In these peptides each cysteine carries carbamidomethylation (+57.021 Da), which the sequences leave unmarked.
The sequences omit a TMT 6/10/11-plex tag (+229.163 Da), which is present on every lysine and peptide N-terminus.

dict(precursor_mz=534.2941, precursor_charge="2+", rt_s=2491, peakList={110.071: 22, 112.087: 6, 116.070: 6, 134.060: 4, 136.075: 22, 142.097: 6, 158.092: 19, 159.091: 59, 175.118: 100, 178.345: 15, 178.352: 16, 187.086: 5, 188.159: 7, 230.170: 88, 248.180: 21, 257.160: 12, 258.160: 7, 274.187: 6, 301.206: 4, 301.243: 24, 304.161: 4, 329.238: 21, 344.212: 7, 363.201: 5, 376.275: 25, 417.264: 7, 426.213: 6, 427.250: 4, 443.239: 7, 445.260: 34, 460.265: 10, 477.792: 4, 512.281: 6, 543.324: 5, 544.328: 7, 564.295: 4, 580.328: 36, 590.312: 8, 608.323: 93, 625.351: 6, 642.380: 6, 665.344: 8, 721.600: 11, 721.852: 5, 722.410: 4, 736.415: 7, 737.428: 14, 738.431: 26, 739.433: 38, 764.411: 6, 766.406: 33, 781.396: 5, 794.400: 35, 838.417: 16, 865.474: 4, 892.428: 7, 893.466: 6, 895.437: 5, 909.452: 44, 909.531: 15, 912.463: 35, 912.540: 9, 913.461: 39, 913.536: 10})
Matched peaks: 175.118 (y1); 608.323 (b4); 230.170 (intact tag); 159.091 (immonium W); 580.328 (a4); 794.400 (b5); 445.260 (b3); 766.406 (a5); 136.075 (immonium Y); 158.092 (y1-NH3); 257.160 (y2-NH3); 460.265 (y3); 590.312 (b4-H2O); 344.212 (b2); 417.264 (a3); 443.239 (y3-NH3); 112.087 (immonium R-NH3); 893.466 (b6); 274.187 (y2); 781.396 (y6); 427.250 (b3-H2O); 865.474 (a6)
Plausible peptides:
- GGTYWVR: confident
PTMs: only the fixed ones
Calculated monoisotopic mass: 1066.5763 Da
Mass error: -2.5 ppm
Intensity explained: 53%
Cleavages seen: 6 of 6
Observed mass: 1066.574 Da
Order taken from the database: none

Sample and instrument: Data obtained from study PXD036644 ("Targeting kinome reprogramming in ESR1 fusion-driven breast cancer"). The study's record names Homo sapiens and Mus musculus. Sample details: material: patient-derived xenograft tumor; clinical group: ER-positive breast cancer; fraction: 04. Proteins were subjected to digestion with trypsin. MS/MS on LTQ Orbitrap, fragmentation by HCD.